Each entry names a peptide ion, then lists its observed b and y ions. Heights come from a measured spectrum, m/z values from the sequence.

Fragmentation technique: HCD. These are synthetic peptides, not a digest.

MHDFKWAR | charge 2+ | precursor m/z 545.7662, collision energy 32
175.119, 0.314 <y1>
246.156, 0.050 <y2>
269.107, 0.801 <b2>
384.134, 0.227 <b3>
411.716, 0.030 <y6²⁺>
432.235, 0.129 <y3>
480.246, 0.888 <y7²⁺>
531.202, 0.028 <b4>
560.330, 0.158 <y4>
707.399, 0.464 <y5>
822.426, 1.000 <y6>
959.485, 0.154 <y7>

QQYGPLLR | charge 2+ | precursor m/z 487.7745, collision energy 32
175.119, 0.252 <y1>
249.674, 0.179 <y4²⁺>
257.124, 0.086 <b2>
278.184, 0.029 <y5²⁺>
288.203, 0.161 <y2>
359.716, 0.038 <y6²⁺>
401.287, 0.072 <y3>
420.188, 0.014 <b3>
498.340, 0.469 <y4>
555.361, 0.905 <y5>
718.425, 1.000 <y6>
800.430, 0.006 <b7>
846.483, 0.058 <y7>

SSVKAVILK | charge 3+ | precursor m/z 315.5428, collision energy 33
147.113, 1.000 <y1>
175.071, 0.156 <b2>
260.197, 0.761 <y2>
373.281, 0.226 <y3>
402.235, 0.055 <b4>
472.349, 0.135 <y4>
473.272, 0.289 <b5>
543.386, 0.329 <y5>
572.340, 0.074 <b6>
671.481, 0.199 <y6>

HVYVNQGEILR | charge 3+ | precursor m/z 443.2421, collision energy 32
175.119, 0.731 <y1>
201.147, 0.020 <y3²⁺>
237.135, 0.627 <b2>
288.203, 0.625 <y2>
307.158, 0.051 <b5²⁺>
371.188, 0.019 <b6²⁺>
400.198, 0.921 <b3>
401.287, 0.898 <y3>
499.266, 0.513 <b4>
530.330, 0.470 <y4>
587.351, 1.000 <y5>
613.309, 0.235 <b5>
715.410, 0.113 <y6>
829.453, 0.024 <y7>
927.432, 0.017 <b8>

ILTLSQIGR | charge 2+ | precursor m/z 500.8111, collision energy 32
175.119, 0.026 <y1>
227.175, 0.238 <b2>
232.140, 0.042 <y2>
280.661, 0.003 <y5²⁺>
328.223, 0.064 <b3>
337.203, 0.007 <y6²⁺>
345.224, 0.044 <y3>
387.727, 0.006 <y7²⁺>
441.307, 0.002 <b4>
444.269, 0.003 <y8²⁺>
473.283, 0.068 <y4>
560.315, 0.407 <y5>
673.399, 0.239 <y6>
774.447, 1.000 <y7>
887.531, 0.155 <y8>